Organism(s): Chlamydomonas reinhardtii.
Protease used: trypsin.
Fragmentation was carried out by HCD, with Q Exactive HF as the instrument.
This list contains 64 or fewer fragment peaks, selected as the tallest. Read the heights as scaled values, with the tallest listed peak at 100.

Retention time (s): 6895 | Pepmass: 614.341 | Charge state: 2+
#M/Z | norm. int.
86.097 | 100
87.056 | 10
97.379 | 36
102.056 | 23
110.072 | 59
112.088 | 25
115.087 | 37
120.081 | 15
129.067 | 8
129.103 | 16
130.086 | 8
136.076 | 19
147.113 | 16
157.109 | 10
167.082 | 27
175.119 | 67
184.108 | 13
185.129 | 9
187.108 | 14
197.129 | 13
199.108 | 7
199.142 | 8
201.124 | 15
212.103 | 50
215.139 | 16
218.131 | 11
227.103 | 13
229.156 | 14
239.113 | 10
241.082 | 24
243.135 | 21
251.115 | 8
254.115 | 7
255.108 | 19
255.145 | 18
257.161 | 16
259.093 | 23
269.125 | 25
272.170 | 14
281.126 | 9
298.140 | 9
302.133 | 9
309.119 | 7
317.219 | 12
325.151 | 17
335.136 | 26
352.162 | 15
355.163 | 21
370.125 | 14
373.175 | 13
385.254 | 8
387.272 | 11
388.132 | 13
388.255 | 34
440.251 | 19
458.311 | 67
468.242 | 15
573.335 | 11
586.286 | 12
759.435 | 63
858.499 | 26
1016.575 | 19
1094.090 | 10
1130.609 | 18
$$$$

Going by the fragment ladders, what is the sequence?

Precursor at m/z 614.341 and 2+, hence neutral mass 1226.667 Da.

The y-ion series, read from the C-terminus, with a start of 19.018 (water plus a proton):
y1 175.119: +156.101 = R
y3 387.272: +212.153 = a gap that could be L/I + V
y4 458.311: +71.039 = A
y5 573.335: +115.024 = D
y7 759.435: +186.100 = a gap that could be S + V
y8 858.499: +99.064 = V
y10 1016.575: +158.076 = a gap that could be A + S, or G + T
y11 1130.609: +114.034 = N
How far from the last y ion to MH+? 97.07 = P

b series from the N-terminal end, starting value H+ (1.007):
b2 212.103: +211.096 = a gap that could be N + P
b3 269.125: +57.022 = G

From b 269.125, y 858.499 and the neutral mass: 101.06 = T

These steps get as far as PNGTV<186.100>DA<212.153>R, leaving the gaps open.

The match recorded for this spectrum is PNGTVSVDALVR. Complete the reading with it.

The gap of 186.100 is SV, calculated 186.100.
The gap of 212.153 is LV, calculated 212.152.
The whole peptide comes to 1226.662 Da, against 1226.667 measured.

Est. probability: 0.99
Labelled peaks:
imm L/I: 86.10
imm N: 87.06
imm R-NH3: 112.09
y1-H2O: 157.11
y1: 175.12
a2: 184.11
b2: 212.10
b3-H2O: 251.12
y2-NH3: 257.16
b3: 269.13
int. SVD: 302.13
b4-H2O: 352.16
y3: 387.27
y4: 458.31
y5: 573.34
y7: 759.44
y8: 858.50
y10: 1016.58
y11: 1130.61